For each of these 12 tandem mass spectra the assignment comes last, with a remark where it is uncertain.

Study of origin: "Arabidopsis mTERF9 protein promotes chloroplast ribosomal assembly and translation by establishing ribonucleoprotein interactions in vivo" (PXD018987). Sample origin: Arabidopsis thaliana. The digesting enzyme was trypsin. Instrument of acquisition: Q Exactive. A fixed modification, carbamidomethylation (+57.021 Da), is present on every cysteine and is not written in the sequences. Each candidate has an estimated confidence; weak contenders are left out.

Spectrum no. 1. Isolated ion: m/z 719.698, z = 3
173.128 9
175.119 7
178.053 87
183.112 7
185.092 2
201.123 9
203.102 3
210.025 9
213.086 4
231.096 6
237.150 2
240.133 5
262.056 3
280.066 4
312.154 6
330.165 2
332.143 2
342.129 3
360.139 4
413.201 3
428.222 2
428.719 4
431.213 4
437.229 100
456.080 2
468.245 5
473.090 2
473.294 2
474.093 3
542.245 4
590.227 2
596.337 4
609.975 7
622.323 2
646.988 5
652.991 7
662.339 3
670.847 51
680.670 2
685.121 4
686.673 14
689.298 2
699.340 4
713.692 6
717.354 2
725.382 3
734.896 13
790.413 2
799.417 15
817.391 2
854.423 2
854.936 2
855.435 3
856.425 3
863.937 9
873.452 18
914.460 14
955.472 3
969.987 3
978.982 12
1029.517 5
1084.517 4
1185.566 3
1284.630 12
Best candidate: unassigned

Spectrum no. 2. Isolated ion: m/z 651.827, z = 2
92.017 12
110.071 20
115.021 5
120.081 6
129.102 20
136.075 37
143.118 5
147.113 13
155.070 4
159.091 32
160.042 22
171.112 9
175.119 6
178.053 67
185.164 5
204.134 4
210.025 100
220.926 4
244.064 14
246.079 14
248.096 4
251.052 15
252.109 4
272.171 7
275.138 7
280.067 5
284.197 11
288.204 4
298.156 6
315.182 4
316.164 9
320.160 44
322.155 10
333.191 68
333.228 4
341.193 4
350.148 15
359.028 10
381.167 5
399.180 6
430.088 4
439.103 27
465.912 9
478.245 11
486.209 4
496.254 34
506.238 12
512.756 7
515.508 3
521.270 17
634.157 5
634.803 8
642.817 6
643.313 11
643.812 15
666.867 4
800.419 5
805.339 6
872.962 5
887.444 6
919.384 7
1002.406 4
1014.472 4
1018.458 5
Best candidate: not identified

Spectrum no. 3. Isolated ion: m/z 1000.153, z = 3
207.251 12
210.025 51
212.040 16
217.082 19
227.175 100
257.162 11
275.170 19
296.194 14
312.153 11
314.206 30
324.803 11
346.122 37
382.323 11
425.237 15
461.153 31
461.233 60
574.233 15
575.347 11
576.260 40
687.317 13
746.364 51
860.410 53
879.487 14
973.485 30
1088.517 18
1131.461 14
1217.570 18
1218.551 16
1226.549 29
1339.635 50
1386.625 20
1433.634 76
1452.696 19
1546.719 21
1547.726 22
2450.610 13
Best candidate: not identified

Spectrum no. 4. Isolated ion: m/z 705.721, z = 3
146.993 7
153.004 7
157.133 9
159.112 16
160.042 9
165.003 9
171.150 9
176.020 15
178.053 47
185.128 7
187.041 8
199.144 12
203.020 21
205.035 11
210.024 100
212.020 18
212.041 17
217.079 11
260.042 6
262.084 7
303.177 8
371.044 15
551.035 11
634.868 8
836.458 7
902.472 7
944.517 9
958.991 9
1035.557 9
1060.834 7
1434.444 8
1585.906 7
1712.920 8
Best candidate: none found

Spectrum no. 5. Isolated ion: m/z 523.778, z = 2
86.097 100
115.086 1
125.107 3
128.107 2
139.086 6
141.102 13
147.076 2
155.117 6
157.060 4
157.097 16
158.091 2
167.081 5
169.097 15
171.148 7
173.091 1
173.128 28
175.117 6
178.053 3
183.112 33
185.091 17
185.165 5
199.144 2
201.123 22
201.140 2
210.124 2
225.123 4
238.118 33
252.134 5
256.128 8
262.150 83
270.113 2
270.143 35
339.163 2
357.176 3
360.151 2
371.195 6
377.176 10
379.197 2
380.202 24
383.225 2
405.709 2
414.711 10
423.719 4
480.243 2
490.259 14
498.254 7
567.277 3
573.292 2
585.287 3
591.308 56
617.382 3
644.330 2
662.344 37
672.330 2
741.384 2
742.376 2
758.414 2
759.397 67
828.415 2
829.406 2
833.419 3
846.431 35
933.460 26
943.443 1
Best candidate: LSLEQDVSR
P(correct): 20%
Competing matches: LSLEQVDSR - 5%; anything else - 75%
The peaks leave doubt about the order of one residue pair.
Explained peaks for the leading candidate:
y(1): 175.12
y(2): 262.15
y(7): 846.43
y(7)^2+: 423.72
y(8): 933.46
b(2): 201.12
y(1)-17: 158.09
y(7)-18: 828.42
y(7)-17: 829.41
y(7)-18^2+: 414.71
b(2)-18: 183.11
a(2): 173.13
immonium L/I: 86.10

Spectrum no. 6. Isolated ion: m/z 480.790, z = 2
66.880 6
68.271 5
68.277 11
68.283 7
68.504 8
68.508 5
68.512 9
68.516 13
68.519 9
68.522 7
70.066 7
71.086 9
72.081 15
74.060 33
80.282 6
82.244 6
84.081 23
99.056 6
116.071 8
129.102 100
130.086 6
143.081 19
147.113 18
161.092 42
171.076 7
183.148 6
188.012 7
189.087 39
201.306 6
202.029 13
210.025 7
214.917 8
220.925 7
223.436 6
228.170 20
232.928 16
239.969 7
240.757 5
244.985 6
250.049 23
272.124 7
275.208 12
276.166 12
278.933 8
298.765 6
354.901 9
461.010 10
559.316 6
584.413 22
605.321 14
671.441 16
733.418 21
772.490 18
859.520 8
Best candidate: KVKESEIK
P(correct): 45%
Competing matches: TSLLSALAGK - 5%; anything else - 50%
Another sequence also explains some of the peaks.
Explained peaks for the leading candidate:
y(1): 147.11
y(5): 605.32
y(6): 733.42
b(2): 228.17
y(1)-18: 129.10
y(1)-17: 130.09
immonium V: 72.08
immonium K-17: 84.08

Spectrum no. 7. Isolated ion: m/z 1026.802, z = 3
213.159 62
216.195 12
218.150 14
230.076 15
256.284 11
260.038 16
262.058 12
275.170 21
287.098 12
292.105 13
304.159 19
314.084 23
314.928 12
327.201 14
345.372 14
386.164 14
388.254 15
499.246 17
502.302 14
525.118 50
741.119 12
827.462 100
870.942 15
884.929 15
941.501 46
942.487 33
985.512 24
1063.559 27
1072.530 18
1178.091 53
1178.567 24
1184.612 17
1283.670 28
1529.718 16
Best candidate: unassigned

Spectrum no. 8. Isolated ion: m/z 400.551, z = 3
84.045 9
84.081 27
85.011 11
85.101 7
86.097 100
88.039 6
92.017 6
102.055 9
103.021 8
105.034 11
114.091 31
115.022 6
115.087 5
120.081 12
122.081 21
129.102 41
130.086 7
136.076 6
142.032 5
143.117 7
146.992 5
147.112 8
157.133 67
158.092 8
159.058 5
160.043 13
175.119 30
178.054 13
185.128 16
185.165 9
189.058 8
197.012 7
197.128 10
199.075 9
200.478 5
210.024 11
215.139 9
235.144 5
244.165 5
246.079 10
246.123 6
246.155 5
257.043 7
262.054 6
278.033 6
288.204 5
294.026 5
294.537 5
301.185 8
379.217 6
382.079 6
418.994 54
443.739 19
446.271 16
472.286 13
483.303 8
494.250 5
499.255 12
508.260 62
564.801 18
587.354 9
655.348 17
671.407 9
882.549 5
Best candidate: no peptide assigned

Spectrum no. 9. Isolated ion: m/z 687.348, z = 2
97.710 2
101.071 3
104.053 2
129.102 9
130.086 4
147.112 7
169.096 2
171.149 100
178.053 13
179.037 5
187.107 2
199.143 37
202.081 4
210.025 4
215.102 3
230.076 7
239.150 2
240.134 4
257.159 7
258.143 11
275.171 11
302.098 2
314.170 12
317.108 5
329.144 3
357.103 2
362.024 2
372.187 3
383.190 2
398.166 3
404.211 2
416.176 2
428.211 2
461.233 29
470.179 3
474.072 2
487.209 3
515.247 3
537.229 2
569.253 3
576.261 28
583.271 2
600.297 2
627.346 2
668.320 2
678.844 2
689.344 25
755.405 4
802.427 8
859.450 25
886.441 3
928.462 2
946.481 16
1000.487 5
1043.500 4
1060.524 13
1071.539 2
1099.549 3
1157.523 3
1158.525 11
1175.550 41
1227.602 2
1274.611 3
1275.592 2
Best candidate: unknown

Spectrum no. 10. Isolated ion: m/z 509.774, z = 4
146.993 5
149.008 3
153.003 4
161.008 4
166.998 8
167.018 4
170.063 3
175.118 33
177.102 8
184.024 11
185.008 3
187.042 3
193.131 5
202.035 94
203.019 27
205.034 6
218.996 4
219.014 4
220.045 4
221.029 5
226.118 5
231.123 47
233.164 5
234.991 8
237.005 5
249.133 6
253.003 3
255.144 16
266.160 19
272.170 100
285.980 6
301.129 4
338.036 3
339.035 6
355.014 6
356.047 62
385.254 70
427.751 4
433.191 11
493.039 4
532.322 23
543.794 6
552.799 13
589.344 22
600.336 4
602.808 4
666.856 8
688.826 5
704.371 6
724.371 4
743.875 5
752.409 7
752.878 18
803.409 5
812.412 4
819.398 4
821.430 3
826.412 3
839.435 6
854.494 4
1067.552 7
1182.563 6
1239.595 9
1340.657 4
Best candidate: KHPQLLHYSIDDGFLPR
P(correct): 99%
Monoisotopic mass: 2035.0639 Da
Cleavages seen: 10 of 16
Residues the ladder does not order: K1-H2, P3-H7, Y8-S9
Explained peaks:
y(1): 175.12
y(2): 272.17
y(3): 385.25
y(3)^2+: 193.13
y(4): 532.32
y(5): 589.34
y(6): 704.37
y(7): 819.40
y(10): 1182.56
b(2): 266.16
b(7): 854.49
b(7)^2+: 427.75
b(9)^2+: 552.80
b(11)^2+: 666.86
b(12)^2+: 724.37
b(13)^2+: 752.88
b(14)^2+: 826.41
y(2)-17: 255.14
b(2)-17: 249.13
b(9)-18^2+: 543.79
b(10)-18^2+: 600.34
b(13)-18^2+: 743.88
int. PQ: 226.12
int. HY: 301.13
int. PQLLHY: 752.41

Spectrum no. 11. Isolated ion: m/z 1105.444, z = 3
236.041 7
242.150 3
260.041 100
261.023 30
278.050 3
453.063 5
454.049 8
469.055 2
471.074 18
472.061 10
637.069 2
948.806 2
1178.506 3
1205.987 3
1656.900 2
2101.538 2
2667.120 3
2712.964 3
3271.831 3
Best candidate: none found

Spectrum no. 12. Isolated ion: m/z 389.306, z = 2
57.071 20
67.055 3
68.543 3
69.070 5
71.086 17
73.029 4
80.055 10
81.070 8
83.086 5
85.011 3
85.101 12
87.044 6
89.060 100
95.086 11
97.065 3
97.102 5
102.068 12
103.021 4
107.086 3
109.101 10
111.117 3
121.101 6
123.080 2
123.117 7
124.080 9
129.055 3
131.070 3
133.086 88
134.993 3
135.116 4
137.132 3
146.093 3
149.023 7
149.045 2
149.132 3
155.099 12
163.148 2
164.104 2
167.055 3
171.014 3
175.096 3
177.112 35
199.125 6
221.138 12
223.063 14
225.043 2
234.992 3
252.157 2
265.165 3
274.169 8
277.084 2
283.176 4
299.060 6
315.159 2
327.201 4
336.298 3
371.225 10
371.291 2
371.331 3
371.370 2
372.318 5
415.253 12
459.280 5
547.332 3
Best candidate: unknown